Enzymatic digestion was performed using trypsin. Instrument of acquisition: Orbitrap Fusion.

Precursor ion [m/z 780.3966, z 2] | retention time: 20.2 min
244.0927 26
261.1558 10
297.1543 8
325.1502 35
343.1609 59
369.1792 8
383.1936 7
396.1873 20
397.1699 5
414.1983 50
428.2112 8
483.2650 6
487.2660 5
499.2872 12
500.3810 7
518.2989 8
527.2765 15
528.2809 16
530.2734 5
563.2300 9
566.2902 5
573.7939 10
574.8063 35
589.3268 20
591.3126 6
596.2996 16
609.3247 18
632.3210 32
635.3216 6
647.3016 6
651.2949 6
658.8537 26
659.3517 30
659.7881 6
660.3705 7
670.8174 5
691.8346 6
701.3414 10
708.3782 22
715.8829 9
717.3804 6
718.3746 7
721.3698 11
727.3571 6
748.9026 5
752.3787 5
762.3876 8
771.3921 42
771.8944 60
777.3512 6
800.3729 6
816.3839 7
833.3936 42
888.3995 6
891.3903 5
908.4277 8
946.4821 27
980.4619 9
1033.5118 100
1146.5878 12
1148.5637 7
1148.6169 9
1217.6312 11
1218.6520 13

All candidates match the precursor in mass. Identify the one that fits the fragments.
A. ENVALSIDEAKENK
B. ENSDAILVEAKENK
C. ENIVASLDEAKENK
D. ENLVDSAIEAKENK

A, that is, ENVALSIDEAKENK. Looking at matched b and y ions, we get 17 for A, 7 for B, 11 for C and 7 for D.

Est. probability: 0.99
What each peak is: 1033.5118 -> y9; 771.8944 -> prec-NH3++; 343.1609 -> b3; 414.1983 -> b4; 771.3921 -> prec-H2O++; 833.3936 -> y7; 325.1502 -> b3-H2O; 659.3517 -> y12++ 13C; 946.4821 -> y8; 658.8537 -> y12++; 244.0927 -> b2; 589.3268 -> y5; 396.1873 -> b4-H2O; 609.3247 -> y11++; 596.2996 -> b6-H2O; 527.2765 -> b5; 499.2872 -> a5; 1146.5878 -> y10; 1217.6312 -> y11; 261.1558 -> y2; 573.7939 -> y10++; 701.3414 -> y6-NH3; 715.8829 -> y13++; 518.2989 -> y4; 718.3746 -> y6; 816.3839 -> y7-NH3; 397.1699 -> b4-NH3